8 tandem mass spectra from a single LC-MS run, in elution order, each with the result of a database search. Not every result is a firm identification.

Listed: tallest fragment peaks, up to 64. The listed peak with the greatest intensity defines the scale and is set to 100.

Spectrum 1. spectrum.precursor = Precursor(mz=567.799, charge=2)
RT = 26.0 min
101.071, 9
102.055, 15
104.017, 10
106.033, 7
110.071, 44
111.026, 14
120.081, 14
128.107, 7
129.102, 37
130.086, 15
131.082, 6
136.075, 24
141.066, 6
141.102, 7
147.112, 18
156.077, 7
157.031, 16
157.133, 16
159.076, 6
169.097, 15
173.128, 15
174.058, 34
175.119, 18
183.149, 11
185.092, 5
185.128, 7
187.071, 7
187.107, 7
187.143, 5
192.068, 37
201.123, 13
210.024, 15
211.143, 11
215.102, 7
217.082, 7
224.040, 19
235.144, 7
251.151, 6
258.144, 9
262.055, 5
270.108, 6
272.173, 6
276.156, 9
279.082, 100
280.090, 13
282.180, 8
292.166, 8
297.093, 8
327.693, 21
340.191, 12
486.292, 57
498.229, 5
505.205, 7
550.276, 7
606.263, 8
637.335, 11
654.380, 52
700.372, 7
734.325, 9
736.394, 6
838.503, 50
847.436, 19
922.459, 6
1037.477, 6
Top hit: unassigned

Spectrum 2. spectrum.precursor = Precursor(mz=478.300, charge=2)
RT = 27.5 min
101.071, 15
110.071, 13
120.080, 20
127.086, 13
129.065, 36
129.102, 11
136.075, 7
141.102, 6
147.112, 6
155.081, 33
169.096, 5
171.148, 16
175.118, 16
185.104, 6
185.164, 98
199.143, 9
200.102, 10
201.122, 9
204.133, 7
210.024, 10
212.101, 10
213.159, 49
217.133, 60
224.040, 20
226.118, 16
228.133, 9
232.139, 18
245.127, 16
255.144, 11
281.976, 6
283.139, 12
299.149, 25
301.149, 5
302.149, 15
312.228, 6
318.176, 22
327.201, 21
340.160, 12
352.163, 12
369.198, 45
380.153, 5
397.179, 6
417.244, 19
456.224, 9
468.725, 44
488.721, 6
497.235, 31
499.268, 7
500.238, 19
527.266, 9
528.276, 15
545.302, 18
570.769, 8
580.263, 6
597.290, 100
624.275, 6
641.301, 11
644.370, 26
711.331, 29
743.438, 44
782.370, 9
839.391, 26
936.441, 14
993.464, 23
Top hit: LVVVQVNGK
Assignment confidence: very high, 99%
Elemental formula: C43H78N12O12; Bonds covered: 7 of 8; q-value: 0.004
Explained peaks: {"imm(Q)": 101.071, "y1-H2O+": 129.102, "y1+": 147.112, "a2+": 185.164, "y2+": 204.133, "b2+": 213.159, "y3-NH3+": 301.149, "b3+": 312.228, "y3+": 318.176, "internal VVQ": 327.201, "y4+": 417.244, "y5-NH3+": 528.276, "y5+": 545.302, "y6+": 644.370, "y7+": 743.438}

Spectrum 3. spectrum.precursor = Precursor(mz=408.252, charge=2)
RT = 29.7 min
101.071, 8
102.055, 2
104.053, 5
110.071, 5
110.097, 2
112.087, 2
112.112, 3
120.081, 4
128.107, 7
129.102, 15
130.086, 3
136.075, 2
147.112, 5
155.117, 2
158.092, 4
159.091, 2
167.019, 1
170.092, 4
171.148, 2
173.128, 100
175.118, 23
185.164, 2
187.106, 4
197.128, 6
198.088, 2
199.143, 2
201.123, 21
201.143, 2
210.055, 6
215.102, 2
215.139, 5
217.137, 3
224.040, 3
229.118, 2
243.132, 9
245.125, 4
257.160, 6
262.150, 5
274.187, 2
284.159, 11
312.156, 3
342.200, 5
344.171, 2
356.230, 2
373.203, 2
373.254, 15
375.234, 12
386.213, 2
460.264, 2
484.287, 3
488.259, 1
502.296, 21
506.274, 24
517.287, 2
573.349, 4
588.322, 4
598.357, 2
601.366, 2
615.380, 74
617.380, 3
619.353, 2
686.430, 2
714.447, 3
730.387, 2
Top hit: TVLEVVR
Assignment confidence: very high, 98%
Elemental formula: C36H66N10O11; Bonds covered: 6 of 6; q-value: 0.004
Explained peaks: {"imm(E)": 102.055, "imm(R-NH3)": 112.087, "y1-NH3+": 158.092, "internal VV-CO": 171.148, "a2+": 173.128, "y1+": 175.118, "internal VV": 199.143, "b2+": 201.123, "internal LE-CO": 215.139, "internal EV": 229.118, "internal LE": 243.132, "y2-NH3+": 257.160, "y2+": 274.187, "internal VLE": 342.200, "y3-NH3+": 356.230, "y3+": 373.254, "y4-H2O+": 484.287, "y4+": 502.296, "y5-NH3+": 598.357, "y5+": 615.380, "y6+": 714.447}

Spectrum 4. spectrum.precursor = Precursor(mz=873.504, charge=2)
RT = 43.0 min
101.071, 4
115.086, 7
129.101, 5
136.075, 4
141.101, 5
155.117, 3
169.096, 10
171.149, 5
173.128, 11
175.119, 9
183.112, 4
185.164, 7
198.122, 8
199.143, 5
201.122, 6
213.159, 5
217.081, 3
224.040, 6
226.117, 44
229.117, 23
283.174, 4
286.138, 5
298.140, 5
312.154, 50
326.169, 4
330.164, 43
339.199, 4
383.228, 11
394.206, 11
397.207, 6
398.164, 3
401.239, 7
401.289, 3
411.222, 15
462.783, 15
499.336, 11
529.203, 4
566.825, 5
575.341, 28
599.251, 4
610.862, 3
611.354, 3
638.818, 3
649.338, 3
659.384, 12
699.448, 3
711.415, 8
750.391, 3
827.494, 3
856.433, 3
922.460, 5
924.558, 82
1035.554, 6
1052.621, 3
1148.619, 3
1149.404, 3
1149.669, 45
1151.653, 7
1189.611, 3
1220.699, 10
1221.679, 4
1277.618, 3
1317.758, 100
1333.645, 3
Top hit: LDTVPAPQPGAGQLLLR
Assignment confidence: high, 90%
Elemental formula: C78H132N22O23; Bonds covered: 10 of 16; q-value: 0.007
Explained peaks: {"imm(Q)": 101.071, "internal PA-CO": 141.101, "internal PA": 169.096, "y1+": 175.119, "internal PQ-CO": 198.122, "a2+": 201.122, "internal DT": 217.081, "internal PQ": 226.117, "b2+": 229.117, "b3-H2O+": 312.154, "b3+": 330.164, "internal PAPQ": 394.206, "y3+": 401.289, "b4-H2O+": 411.222, "y9++": 462.783, "y11-NH3++": 566.825, "y11++": 575.341, "y12++": 610.862, "y13++": 659.384, "y6+": 699.448, "y9+": 924.558, "y10+": 1052.621, "y11+": 1149.669, "y12+": 1220.699, "y13+": 1317.758}

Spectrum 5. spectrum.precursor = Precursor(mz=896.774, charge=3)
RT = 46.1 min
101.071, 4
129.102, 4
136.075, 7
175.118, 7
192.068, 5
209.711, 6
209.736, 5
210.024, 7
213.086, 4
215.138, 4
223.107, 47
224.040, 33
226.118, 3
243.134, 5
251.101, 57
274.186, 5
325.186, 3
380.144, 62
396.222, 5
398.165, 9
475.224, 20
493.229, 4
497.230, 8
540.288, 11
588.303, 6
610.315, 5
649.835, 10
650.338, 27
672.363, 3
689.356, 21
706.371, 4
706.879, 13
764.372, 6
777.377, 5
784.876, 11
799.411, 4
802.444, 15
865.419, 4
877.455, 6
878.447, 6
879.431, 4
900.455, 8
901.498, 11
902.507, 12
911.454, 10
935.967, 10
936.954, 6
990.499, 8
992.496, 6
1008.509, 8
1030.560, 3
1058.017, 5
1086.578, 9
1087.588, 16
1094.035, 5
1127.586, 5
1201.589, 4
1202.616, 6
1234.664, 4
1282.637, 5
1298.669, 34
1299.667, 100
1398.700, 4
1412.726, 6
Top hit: ASNTEAMIAAMAQGDVHIISHPGNPR
Assignment confidence: high, 85%
Could also be: anything else, very low, 15%
Elemental formula: C112H182N36O37S2; Bonds covered: 11 of 25; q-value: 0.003
Explained peaks: {"imm(Q)": 101.071, "y1+": 175.118, "y5+": 540.288, "y7+": 764.372, "y15++": 799.411, "y8+": 877.455, "y17++": 900.455, "y18++": 935.967, "y19++": 992.496, "y20++": 1058.017, "y10+": 1127.586, "y13+": 1398.700}

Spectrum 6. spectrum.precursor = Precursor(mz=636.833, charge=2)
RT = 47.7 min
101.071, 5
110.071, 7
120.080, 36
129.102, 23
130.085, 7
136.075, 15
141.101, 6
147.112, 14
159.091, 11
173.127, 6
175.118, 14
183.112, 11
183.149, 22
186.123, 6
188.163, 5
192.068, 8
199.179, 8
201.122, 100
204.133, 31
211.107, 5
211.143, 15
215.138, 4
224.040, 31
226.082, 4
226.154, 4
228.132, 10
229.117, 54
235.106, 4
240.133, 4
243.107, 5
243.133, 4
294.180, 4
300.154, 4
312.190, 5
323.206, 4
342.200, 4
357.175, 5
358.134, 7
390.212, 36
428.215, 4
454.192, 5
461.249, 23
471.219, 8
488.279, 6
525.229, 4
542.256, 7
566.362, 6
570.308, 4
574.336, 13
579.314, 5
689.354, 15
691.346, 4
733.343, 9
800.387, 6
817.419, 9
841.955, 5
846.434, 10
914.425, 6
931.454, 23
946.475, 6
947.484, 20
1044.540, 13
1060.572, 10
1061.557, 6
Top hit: DLPPRHTHSGR
Assignment confidence: low, 50%
Could also be: anything else, low, 50%
Explained peaks: {"imm(H)": 110.071, "y1+": 175.118, "a2+": 201.122, "b2-H2O+": 211.107, "b2+": 229.117, "y10-H2O++": 570.308, "b5+": 579.314, "b7-NH3+": 800.387, "b7+": 817.419, "y8+": 947.484, "y9+": 1044.540}

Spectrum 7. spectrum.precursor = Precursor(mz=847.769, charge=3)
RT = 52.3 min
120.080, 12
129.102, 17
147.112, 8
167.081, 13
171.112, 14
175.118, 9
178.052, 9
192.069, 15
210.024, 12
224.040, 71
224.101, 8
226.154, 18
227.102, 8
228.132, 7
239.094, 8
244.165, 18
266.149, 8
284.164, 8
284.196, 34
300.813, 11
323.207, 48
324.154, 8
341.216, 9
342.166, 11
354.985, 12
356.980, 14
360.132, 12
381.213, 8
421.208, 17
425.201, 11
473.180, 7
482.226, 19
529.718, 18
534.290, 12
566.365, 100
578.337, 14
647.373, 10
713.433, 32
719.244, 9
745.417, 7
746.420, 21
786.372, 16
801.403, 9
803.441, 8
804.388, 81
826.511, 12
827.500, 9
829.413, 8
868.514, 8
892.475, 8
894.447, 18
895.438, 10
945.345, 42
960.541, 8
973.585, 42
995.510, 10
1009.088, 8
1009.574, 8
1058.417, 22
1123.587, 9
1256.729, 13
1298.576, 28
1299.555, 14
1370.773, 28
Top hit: no confident match

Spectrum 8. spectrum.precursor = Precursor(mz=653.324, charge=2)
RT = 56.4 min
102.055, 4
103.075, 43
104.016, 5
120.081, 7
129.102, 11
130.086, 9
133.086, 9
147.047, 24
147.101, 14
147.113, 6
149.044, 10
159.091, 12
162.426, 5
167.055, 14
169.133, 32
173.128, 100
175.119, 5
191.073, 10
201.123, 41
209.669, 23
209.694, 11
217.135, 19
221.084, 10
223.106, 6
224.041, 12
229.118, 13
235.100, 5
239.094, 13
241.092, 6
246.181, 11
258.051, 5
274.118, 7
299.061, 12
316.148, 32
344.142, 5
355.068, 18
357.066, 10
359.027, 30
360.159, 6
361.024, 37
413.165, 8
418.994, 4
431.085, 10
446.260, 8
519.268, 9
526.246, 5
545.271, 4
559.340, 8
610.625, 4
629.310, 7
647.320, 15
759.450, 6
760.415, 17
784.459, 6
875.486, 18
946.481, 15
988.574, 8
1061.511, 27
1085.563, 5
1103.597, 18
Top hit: LMDWLQTWGR
Assignment confidence: high, 95%
Elemental formula: C60H88N16O15S; Bonds covered: 6 of 9; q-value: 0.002
Explained peaks: {"imm(W)": 159.091, "y1+": 175.119, "a2+": 217.135, "b3+": 360.159, "y4+": 519.268, "y5-H2O+": 629.310, "y5+": 647.320, "y6+": 760.415, "y7+": 946.481, "y8+": 1061.511}

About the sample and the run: Cleavage enzyme: trypsin. Note that the instrument was Q Exactive HF.